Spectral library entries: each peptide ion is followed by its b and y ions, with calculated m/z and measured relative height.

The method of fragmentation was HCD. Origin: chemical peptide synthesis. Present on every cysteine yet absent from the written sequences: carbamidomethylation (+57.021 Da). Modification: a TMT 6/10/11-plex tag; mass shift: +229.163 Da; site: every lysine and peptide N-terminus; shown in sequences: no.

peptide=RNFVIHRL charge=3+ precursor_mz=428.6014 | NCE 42
132.102|16 (y1)
193.639|27 (b1++)
213.135|12 (y3++)
250.661|25 (b2++)
288.203|14 (y2)
324.195|34 (b3++)
373.729|40 (b4++)
386.271|13 (b1)
425.262|100 (y3)
430.271|21 (b5++)
498.801|10 (b6++)
500.314|3 (b2)
538.346|43 (y4)
637.414|7 (y5)
647.383|11 (b3)
746.451|25 (b4)
784.483|4 (y6)
859.535|12 (b5)
898.526|4 (y7)

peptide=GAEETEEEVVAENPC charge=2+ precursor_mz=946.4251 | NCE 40
179.048|47 (y1)
276.101|100 (y2)
287.192|4 (b1)
358.229|7 (b2)
390.144|3 (y3)
487.271|15 (b3)
616.314|22 (b4)
717.362|18 (b5)
846.404|34 (b6)
975.447|30 (b7)
1104.489|52 (b8)
1203.558|16 (b9)
1302.626|4 (b10)

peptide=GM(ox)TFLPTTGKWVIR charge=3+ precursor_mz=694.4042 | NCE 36
175.119|54 (y1)
287.192|11 (b1)
288.203|5 (y2)
387.271|2 (y3)
434.227|6 (b2)
494.319|10 (y6++)
535.275|16 (b3)
544.843|14 (y7++)
573.351|9 (y4)
643.893|85 (y9++)
682.343|30 (b4)
700.435|21 (y10++)
754.931|5 (b10++)
773.969|100 (y11++)
795.427|21 (b5)
824.493|21 (y12++)
847.971|7 (b11++)
897.505|10 (b12++)
898.010|9 (y13++)
954.047|9 (b13++)
987.630|12 (y6)
1088.678|11 (y7)
1189.725|9 (y8)
1286.778|89 (y9)
1399.862|9 (y10)